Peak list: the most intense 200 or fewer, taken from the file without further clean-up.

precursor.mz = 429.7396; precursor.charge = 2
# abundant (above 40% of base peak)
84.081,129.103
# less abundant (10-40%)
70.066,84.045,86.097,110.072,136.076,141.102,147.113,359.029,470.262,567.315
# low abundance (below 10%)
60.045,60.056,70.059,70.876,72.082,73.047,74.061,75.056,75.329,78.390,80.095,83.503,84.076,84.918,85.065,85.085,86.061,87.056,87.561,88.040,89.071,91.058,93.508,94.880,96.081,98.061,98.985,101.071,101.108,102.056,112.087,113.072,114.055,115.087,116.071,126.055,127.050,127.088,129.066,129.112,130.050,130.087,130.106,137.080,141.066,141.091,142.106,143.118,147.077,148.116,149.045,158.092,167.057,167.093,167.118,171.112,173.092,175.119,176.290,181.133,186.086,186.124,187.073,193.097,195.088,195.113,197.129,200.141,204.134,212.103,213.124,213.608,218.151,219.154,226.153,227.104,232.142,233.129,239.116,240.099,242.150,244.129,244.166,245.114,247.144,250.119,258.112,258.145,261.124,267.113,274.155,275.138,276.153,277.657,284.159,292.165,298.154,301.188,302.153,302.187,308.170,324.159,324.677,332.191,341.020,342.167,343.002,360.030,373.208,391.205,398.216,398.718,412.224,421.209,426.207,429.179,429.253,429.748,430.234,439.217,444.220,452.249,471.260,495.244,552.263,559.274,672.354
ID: KYPPPEK
Confidence in the match: 90%
Competing matches: none
PTMs: none | Neutral mass: 857.465 Da
Peak assignments: 70.066 (immonium P), 84.045 (immonium E-H2O), 84.081 (immonium K-NH3), 85.085 (immonium K-NH3 isotope), 101.108 (a1), 102.056 (immonium E), 129.103 (y1-H2O), 130.087 (y1-NH3), 136.076 (immonium Y), 137.080 (immonium Y isotope), 147.113 (y1), 148.116 (y1 isotope), 258.145 (y2-H2O), 274.155 (b2-H2O), 275.138 (b2-NH3), 276.153 (y2), 284.159 (y5 2+), 292.165 (b2), 373.208 (y3), 421.209 (int PPPE), 452.249 (y4-H2O), 470.262 (y4), 471.260 (y4 isotope), 567.315 (y5)

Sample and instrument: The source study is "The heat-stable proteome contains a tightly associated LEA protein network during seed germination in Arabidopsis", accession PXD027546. Organism: Arabidopsis thaliana. The study follows Arabidopsis seed germination over 72 hours, from dry seed through 24, 36, 48, 60 and 72 hours after imbibition. It focuses on the heat-stable proteome, including late embryogenesis abundant proteins, alongside primary metabolites. Three biological replicates per time point were used for proteomics. Proteins were cut into peptides with trypsin. Precursors were fragmented using HCD; instrument: Q Exactive HF.